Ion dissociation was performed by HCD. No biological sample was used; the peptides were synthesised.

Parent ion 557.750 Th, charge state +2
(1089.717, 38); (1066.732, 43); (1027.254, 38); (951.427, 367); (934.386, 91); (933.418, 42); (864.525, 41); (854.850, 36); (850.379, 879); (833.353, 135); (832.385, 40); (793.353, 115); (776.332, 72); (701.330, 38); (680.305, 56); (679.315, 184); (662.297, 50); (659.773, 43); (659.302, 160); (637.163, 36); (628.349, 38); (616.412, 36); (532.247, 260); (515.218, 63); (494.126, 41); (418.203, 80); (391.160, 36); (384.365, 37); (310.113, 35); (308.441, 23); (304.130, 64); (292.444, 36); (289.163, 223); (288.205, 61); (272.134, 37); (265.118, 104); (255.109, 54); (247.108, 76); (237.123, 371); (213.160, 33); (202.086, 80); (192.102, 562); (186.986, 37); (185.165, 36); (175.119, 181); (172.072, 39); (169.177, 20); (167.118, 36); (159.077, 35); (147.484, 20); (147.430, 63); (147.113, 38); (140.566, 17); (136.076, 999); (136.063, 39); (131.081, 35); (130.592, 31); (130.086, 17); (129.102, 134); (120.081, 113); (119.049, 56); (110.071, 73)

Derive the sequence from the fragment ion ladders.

For the precursor at m/z 557.750 in charge state 2+, the neutral mass is 1113.485 Da.

y ladder, read from the C-terminal end, beginning with water plus a proton (19.018):
y1 175.119: +156.101 = R
y2 289.163: +114.044 = N
y3 418.203: +129.040 = E
y4 532.247: +114.044 = N
y5 679.315: +147.068 = F
y6 793.353: +114.038 = N
y7 850.379: +57.026 = G
y8 951.427: +101.048 = T
From the last y ion up to MH+: 163.07 = Y

Sequence matched: YTGNFNENR (theoretical mass 1113.484 Da).

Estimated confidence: firm
Matched peaks: y1 = 175.119 | y2 = 289.163 | y3 = 418.203 | y4 = 532.247 | y5 = 679.315 | y6 = 793.353 | y7 = 850.379 | y8 = 951.427 | b2 = 265.118 | y2-NH3 = 272.134 | y4-NH3 = 515.218 | y6-NH3 = 776.332 | y7-NH3 = 833.353 | y8-H2O = 933.418 | b2-H2O = 247.108 | b3-H2O = 304.130 | a2 = 237.123 | int(TG-CO) = 131.081 | int(TG) = 159.077 | int(GN) = 172.072 | int(FNE) = 391.160 | F immonium = 120.081 | Y immonium = 136.076